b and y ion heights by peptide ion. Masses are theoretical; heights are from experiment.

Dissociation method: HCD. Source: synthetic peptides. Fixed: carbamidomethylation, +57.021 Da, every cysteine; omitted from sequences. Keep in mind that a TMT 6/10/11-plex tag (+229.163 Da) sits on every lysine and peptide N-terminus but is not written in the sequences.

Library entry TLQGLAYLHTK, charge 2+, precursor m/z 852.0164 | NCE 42
	331.218; 100% <b1>
	376.276; 97% <y1>
	444.302; 64% <b2>
	477.323; 99% <y2>
	572.361; 59% <b3>
	614.382; 65% <y3>
	629.382; 77% <b4>
	727.466; 29% <y4>
	742.466; 70% <b5>
	813.503; 90% <b6>
	890.530; 9% <y5>
	961.567; 7% <y6>
	976.567; 43% <b7>
	1089.651; 15% <b8>
	1131.672; 5% <y8>

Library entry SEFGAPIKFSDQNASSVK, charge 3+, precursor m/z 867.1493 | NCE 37
	317.202; 31% <b1>
	376.276; 97% <y1>
	446.245; 66% <b2>
	475.344; 28% <y2>
	562.376; 31% <y3>
	593.313; 28% <b3>
	644.887; 50% <b8²⁺>
	649.408; 44% <y4>
	650.335; 47% <b4>
	718.421; 22% <b9²⁺>
	720.445; 28% <y5>
	721.372; 75% <b5>
	761.937; 9% <b10²⁺>
	818.425; 9% <b6>
	819.451; 100% <b11²⁺>
	834.488; 22% <y6>
	834.970; 16% <y11²⁺>
	883.480; 12% <b12²⁺>
	931.509; 22% <b7>
	940.038; 38% <y13²⁺>
	962.547; 47% <y7>
	975.557; 6% <y14²⁺>
	976.020; 16% <b14²⁺>
	1004.067; 9% <y15²⁺>
	1019.536; 6% <b15²⁺>
	1063.052; 6% <b16²⁺>
	1077.574; 19% <y8>
	1112.586; 3% <b17²⁺>
	1142.123; 3% <y17²⁺>
	1164.606; 19% <y9>
	1288.767; 3% <b8>
	1311.674; 16% <y10>
	1637.894; 3% <b11>

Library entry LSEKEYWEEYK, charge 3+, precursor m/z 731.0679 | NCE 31
	343.254; 44% <b1>
	376.276; 47% <y1>
	430.286; 12% <b2>
	458.797; 18% <b4²⁺>
	523.318; 100% <b5²⁺>
	539.339; 62% <y2>
	559.329; 22% <b3>
	604.850; 95% <b6²⁺>
	668.382; 62% <y3>
	697.890; 61% <b7²⁺>
	762.411; 77% <b8²⁺>
	797.424; 58% <y4>
	816.937; 32% <y8²⁺>
	826.932; 74% <b9²⁺>
	881.459; 9% <y9²⁺>
	908.464; 24% <b10²⁺>
	924.975; 64% <y10²⁺>
	983.504; 43% <y5>
	1045.629; 8% <b5>
	1146.567; 27% <y6>
	1208.693; 8% <b6>
	1275.609; 8% <y7>
	1523.815; 3% <b8>
	1652.857; 3% <b9>